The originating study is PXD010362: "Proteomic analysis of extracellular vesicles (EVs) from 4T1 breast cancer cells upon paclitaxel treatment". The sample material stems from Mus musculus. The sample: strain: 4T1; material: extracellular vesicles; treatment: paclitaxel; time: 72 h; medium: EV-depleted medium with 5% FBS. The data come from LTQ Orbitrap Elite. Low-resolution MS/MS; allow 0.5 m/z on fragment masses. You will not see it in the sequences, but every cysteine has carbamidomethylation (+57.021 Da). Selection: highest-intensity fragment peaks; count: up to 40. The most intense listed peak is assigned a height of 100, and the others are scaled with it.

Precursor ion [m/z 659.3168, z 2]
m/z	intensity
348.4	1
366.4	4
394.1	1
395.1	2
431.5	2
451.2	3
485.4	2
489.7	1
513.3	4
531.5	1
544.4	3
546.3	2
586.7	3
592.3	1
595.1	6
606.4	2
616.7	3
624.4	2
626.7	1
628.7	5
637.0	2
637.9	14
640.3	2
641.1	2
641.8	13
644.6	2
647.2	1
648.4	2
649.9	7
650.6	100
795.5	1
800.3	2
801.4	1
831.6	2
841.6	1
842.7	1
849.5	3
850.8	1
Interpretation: unassigned
Neutral mass: 1316.619 Da